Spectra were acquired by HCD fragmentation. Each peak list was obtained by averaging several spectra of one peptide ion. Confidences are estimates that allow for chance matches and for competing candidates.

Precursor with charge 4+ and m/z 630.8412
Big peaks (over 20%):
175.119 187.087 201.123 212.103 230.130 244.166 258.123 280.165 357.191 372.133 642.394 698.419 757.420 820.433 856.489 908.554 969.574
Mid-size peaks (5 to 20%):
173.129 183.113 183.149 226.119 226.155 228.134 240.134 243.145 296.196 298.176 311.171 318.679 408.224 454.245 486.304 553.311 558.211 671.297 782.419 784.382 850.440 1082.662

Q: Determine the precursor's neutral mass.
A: 2519.336 Da, the result of (m/z minus 1.00728) times 4.

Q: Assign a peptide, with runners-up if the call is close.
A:
  AWVPVTQVPNC(cam)WLLVDGVNKPK [near certain]

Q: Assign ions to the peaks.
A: 258.123 is b2; 820.433 is y14++; 757.420 is y7; 969.574 is y9; 642.394 is y6; 856.489 is y8; 244.166 is y2; 212.103 is PN internal; 372.133 is PNC(cam) internal; 201.123 is VT internal; 280.165 is PVT-H2O internal; 230.130 is a2; 357.191 is b3; 1082.662 is y10; 782.419 is b7; 671.297 is PNC(cam)WL internal; 243.145 is NK internal; 558.211 is PNC(cam)W internal; 784.382 is PNC(cam)WLL internal; 553.311 is b5; 298.176 is PVT internal; 228.134 is QV internal; 486.304 is y4; 454.245 is b4; 226.155 is y2-H2O; 296.196 is VPV internal; 183.113 is VT-H2O internal; 311.171 is VPN internal; 173.129 is VT-CO internal

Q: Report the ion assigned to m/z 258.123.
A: The peak at m/z 258.123 belongs to b2, i.e. the first 2 residues (AW), charge 1+.